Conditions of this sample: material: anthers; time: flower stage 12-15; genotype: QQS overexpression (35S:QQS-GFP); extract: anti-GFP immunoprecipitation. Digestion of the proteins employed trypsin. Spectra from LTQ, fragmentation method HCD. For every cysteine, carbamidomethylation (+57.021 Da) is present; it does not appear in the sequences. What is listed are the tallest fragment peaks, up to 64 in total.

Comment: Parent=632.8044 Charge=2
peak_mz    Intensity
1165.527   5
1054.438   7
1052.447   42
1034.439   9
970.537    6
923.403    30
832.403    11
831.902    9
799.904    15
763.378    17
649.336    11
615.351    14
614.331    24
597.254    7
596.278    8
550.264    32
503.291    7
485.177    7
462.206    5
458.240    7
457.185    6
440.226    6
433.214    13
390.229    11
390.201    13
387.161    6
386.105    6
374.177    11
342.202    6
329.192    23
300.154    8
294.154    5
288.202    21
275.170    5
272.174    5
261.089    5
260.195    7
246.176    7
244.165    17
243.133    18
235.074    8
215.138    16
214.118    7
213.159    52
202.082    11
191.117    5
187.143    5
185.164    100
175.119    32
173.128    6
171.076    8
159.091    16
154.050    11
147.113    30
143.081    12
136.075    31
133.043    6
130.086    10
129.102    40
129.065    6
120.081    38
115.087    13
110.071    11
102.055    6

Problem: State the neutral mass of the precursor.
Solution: 1263.594 Da, calculated as (m/z − 1.00728) × 2.

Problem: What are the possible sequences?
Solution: VLECNVCGSVK - almost certain

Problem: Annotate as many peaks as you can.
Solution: 102.055 = immonium E | 129.102 = y1-H2O | 130.086 = y1-NH3 | 133.043 = immonium C(cam) | 147.113 = y1 | 185.164 = a2 | 213.159 = b2 | 342.202 = b3 | 462.206 = y8++ | 550.264 = y5 | 649.336 = y6 | 763.378 = y7 | 923.403 = y8 | 1034.439 = y9-H2O | 1052.447 = y9 | 1165.527 = y10

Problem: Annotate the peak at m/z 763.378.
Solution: Ion y7 is the peak at m/z 763.378: the last 7 residues (NVCGSVK), charge 1+.

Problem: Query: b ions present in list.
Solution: b2 and b3.

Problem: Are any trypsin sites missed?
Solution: Missed sites: 0.

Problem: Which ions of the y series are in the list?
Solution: y1, y5, y6, y7, y8, y9 and y10.